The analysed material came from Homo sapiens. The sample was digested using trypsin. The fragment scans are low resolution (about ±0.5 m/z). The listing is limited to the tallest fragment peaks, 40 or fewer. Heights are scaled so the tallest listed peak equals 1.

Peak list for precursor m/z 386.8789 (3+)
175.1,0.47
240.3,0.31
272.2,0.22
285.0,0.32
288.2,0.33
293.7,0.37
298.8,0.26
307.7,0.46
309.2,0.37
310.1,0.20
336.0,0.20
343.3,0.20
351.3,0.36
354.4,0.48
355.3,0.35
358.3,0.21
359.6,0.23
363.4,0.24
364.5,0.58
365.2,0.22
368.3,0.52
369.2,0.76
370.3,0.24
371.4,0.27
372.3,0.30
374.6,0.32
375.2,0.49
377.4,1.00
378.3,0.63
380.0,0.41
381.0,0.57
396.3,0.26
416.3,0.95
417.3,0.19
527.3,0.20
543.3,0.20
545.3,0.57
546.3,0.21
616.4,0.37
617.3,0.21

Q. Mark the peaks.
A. 175.1 y1 | 272.2 b4²⁺ | 288.2 y2 | 298.8 b5-H2O²⁺ | 307.7 b5²⁺ | 363.4 b6-H2O²⁺ | 372.3 b6²⁺ | 381.0 p-H2O³⁺ | 396.3 b3-H2O | 416.3 y3 | 417.3 y3 iso1 | 527.3 y4-H2O | 543.3 b4 | 545.3 y4 | 546.3 y4 iso1 | 616.4 y5

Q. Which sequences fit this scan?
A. RKEEAEQLR 99%

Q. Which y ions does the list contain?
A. y1, y2, y3, y4 and y5.

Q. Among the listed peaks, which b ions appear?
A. b4, b5 and b6.

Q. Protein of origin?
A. Inner centromere protein (INCENP, Q9NQS7), residues 547 to 555.